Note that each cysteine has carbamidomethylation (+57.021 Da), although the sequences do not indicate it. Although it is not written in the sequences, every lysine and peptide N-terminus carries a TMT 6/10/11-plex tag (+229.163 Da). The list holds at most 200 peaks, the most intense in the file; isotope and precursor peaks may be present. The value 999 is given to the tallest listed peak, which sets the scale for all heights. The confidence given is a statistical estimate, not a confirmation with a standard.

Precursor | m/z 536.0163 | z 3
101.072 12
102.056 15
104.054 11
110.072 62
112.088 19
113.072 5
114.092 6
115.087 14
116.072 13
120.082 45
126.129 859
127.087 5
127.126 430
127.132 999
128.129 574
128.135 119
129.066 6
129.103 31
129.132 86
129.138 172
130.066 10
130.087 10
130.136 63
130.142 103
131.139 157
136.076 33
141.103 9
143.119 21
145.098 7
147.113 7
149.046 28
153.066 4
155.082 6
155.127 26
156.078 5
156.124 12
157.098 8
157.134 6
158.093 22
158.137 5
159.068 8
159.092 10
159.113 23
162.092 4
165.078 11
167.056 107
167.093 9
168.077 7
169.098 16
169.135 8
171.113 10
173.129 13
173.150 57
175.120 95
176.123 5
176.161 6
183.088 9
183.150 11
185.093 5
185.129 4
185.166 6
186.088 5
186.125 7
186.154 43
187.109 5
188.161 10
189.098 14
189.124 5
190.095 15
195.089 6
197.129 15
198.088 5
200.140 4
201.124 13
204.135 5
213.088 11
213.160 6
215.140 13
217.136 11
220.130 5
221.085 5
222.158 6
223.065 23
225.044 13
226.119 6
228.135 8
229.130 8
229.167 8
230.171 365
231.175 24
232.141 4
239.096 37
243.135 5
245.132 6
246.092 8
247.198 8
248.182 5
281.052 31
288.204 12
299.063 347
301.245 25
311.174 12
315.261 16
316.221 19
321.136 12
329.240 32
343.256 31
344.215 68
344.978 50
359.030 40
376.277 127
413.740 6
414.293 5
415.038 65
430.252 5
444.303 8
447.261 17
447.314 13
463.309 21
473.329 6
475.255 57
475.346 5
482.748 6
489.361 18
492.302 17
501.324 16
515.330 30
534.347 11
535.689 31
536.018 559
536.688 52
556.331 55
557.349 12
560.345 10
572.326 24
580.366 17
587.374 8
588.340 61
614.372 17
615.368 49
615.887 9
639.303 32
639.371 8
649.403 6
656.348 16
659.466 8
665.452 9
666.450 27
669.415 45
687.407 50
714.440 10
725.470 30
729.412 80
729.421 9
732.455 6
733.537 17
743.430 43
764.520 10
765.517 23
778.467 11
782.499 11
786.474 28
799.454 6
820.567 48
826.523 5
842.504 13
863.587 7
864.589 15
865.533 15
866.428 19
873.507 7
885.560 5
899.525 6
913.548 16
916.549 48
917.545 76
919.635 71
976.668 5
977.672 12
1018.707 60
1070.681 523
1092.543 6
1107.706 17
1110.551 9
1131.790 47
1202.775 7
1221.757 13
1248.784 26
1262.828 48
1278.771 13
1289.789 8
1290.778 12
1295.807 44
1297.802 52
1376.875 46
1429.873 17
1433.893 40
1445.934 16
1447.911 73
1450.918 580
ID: NMLVVSKK (fairly high, 90%)
Elemental formula: C64[13C]12H135N14[15N]3O17S
Precursor mass error: +0.9 ppm
Protein match: C4-dicarboxylate ABC transporter substrate-binding protein (H16_A1508, Q0KBI1)
Protein positions: 229-236
Taxon: Cupriavidus necator
Neutral mass: 1605.027 Da
Residues whose order the peaks leave open: none
Interpreted peaks: 104.05 = Imm-M, 126.13 = reporter ion, 127.13 = reporter ion, 127.13 = reporter ion, 128.13 = reporter ion, 128.14 = reporter ion, 129.13 = reporter ion, 129.14 = reporter ion, 130.14 = reporter ion, 130.14 = reporter ion, 131.14 = reporter ion, 230.17 = whole tag, 231.18 = whole tag 13C, 316.22 = a1, 344.22 = b1, 376.28 = y1, 447.26 = a2, 475.26 = b2, 536.02 = precursor^3+, 560.35 = a3, 588.34 = b3, 615.89 = b7^2+, 687.41 = b4, 733.54 = y2, 786.47 = b5, 820.57 = y3, 873.51 = b6, 919.64 = y4, 1018.71 = y5, 1131.79 = y6, 1262.83 = y7

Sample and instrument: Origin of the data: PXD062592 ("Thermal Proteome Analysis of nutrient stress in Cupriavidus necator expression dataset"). The sample is from Cupriavidus necator H16. The sample: strain: H16; material: cells. Proteins were cut into peptides with trypsin. The data come from Q Exactive. Peaks come from MaxQuant's processed lists, in which most multiply charged fragments are given as 1+.